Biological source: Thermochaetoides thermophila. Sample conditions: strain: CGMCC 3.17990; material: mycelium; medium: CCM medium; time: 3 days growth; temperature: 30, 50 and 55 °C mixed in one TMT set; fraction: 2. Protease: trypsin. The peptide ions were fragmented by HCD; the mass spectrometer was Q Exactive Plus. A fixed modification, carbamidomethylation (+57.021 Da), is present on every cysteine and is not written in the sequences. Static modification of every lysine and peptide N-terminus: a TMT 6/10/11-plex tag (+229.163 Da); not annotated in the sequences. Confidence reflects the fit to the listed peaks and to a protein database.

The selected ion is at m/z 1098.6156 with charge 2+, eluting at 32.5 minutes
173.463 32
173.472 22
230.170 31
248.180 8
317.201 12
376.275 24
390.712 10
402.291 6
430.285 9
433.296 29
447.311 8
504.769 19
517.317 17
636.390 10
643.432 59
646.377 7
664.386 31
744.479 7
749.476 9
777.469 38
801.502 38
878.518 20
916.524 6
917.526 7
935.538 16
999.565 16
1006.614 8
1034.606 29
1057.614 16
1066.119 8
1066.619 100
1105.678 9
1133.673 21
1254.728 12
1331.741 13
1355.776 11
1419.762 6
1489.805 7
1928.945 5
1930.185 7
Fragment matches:
230.170 → tag ion
317.201 → b1
376.275 → y1
402.291 → a2
430.285 → b2
433.296 → y2
517.317 → b3
636.390 → a4
643.432 → y4
646.377 → b4-H2O
664.386 → b4
744.479 → y5
749.476 → a5
777.469 → b5
801.502 → y6
878.518 → b6
916.524 → y7
917.526 → b7-H2O
935.538 → b7
999.565 → y8-CH4SO
1006.614 → a8
1034.606 → b8
1066.619 → p-CH4SO++
1105.678 → a9
1133.673 → b9
1254.728 → y11-CH4SO
1331.741 → b11-CH4SO
1355.776 → y12-CH4SO
1419.762 → y12
1489.805 → b13-CH4SO
Plausible peptides:
1. SLSFITGVVM[Oxidation]DGTPIGK (99%)
Modified residues: oxidation on M10
Monoisotopic mass: 2195.2277 Da
Species: Chaetomium thermophilum